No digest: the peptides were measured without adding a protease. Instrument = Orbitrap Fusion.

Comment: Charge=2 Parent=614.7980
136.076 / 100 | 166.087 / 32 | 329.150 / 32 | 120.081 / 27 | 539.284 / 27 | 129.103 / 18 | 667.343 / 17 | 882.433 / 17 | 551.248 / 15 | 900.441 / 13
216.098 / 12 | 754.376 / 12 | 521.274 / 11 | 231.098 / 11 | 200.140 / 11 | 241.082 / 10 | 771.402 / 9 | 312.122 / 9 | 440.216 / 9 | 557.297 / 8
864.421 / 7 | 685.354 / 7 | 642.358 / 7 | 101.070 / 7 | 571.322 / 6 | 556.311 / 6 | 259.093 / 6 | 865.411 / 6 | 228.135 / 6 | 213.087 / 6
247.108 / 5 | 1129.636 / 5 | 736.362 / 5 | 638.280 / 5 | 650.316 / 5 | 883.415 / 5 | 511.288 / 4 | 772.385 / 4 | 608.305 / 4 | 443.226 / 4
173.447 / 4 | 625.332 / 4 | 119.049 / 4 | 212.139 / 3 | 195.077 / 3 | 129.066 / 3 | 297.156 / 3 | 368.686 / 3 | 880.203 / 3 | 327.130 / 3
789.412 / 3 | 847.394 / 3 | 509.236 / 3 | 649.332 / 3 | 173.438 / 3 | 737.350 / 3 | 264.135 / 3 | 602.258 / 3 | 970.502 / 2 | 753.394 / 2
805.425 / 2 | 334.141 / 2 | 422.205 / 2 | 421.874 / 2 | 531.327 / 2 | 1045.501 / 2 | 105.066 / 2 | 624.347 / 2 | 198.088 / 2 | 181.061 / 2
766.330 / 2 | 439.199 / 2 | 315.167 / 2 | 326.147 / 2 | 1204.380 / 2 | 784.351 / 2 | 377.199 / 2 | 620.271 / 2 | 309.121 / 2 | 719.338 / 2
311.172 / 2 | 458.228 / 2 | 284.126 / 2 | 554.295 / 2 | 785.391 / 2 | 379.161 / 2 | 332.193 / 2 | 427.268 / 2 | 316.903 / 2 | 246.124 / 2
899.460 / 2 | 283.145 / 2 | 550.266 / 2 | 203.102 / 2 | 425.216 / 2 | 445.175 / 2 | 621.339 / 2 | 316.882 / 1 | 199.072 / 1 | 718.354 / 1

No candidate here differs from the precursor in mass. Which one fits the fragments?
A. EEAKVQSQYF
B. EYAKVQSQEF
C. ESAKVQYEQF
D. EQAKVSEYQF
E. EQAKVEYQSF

A. Matching b and y ions: 10 for A, 4 for B, 2 for C, 6 for D and 6 for E.

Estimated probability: 0.99
Identified fragments:
* 101.070 = Q immonium
* 120.081 = F immonium
* 136.076 = Y immonium
* 166.087 = y1
* 198.088 = int. QS-H2O
* 200.140 = int. AK
* 216.098 = int. QS
* 228.135 = int. VQ
* 231.098 = a2
* 241.082 = b2-H2O
* 259.093 = b2
* 297.156 = int. VQS-H2O
* 312.122 = b3-H2O
* 315.167 = int. VQS
* 329.150 = y2
* 379.161 = int. SQY
* 427.268 = int. AKVQ
* 439.199 = y3-H2O
* 440.216 = b4-H2O
* 443.226 = int. VQSQ
* 458.228 = b4
* 539.284 = b5-H2O
* 557.297 = b5
* 667.343 = b6-H2O
* 685.354 = b6
* 754.376 = b7-H2O
* 772.385 = b7
* 882.433 = b8-H2O
* 883.415 = b8-NH3
* 899.460 = y7
* 900.441 = b8
* 970.502 = y8
* 1045.501 = b9-H2O